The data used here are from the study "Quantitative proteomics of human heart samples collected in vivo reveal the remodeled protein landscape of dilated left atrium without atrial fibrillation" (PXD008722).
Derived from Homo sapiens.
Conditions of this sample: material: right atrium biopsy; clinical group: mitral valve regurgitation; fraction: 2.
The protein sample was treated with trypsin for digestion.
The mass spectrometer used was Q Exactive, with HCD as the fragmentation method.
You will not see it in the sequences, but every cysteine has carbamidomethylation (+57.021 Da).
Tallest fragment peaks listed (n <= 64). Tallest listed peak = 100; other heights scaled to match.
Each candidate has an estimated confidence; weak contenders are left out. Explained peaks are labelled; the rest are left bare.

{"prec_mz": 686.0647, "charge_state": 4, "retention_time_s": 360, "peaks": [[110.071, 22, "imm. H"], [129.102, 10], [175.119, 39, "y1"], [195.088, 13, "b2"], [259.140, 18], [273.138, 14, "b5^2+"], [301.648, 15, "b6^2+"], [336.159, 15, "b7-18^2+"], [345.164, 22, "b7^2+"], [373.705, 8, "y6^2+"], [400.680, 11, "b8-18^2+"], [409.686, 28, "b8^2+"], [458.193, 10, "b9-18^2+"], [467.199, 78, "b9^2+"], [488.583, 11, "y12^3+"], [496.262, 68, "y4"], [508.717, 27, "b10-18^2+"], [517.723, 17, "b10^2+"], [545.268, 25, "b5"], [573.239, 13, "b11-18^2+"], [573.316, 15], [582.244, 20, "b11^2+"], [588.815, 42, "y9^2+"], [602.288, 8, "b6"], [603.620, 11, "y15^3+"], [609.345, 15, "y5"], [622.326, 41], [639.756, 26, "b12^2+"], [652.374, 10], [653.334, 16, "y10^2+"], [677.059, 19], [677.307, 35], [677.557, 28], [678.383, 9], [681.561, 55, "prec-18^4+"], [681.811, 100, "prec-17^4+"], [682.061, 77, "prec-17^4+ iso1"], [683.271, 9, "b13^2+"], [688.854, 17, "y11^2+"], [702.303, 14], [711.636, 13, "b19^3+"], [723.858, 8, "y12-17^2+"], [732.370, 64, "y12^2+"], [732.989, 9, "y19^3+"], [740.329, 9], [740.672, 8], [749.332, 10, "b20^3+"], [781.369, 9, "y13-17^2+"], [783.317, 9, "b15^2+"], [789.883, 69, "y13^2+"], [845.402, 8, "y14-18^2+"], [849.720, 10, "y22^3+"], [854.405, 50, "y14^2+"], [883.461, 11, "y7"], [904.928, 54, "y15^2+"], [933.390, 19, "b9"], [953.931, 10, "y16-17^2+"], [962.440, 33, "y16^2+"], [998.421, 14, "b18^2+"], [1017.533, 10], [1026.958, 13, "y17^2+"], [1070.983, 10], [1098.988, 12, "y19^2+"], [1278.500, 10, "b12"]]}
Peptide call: GHRGHGSEDTEDSAEHRHHLPSHR
Chance of being right: 0.99
PTMs: none
Molecular formula: C110H165N45O39
Calculated mass: 2740.2311 Da
Cleavages seen: 17 of 23
Protein match: Sarcoplasmic reticulum histidine-rich calcium-binding protein (HRC, P23327)
Location: 133-156
Residues whose order the peaks leave open: G1-H2, R3-H5, H16-R17, P21-H23